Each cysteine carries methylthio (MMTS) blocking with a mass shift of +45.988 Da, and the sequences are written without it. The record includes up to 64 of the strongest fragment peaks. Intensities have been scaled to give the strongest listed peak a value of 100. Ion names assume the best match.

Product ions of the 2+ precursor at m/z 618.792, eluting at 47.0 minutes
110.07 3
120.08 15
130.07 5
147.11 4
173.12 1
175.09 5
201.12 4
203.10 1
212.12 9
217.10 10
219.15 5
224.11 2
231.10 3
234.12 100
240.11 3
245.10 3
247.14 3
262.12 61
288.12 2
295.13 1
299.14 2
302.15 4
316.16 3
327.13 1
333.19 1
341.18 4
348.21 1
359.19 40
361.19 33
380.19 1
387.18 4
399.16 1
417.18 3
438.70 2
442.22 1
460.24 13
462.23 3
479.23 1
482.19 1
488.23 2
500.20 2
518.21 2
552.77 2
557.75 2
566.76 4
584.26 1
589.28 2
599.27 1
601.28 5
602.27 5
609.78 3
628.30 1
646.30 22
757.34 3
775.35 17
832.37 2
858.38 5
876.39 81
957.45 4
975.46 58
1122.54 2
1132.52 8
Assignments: 147.11 (y1) | 359.19 (y3) | 460.24 (y4) | 589.28 (y5) | 646.30 (y6) | 775.35 (y7) | 876.39 (y8) | 438.70 (y8²⁺) | 975.46 (y9) | 488.23 (y9²⁺) | 1122.54 (y10) | 262.12 (b2) | 361.19 (b3) | 462.23 (b4) | 341.18 (y3-H2O) | 628.30 (y6-H2O) | 757.34 (y7-H2O) | 858.38 (y8-H2O) | 957.45 (y9-H2O) | 479.23 (y9-H2O²⁺) | 552.77 (y10-H2O²⁺) | 234.12 (a2) | 333.19 (a3) | 609.78 (precursor-H2O²⁺) | 219.15 (int FV-CO) | 231.10 (int TE) | 247.14 (int FV) | 288.12 (int TEG) | 120.08 (immonium F)
Best candidate: NFVTEGETPDK - confident
Modifications: none; Calculated mass: 1235.5670 Da; Bonds covered: 9 of 10; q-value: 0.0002; Stretches of unproven order: P9-D10

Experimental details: Species: Heligmosomoides polygyrus bakeri. The sample: material: excretory-secretory products; time: L4 stage (6 days post infection). Peptides were generated by digestion with trypsin. MS/MS acquired on LTQ Orbitrap Elite.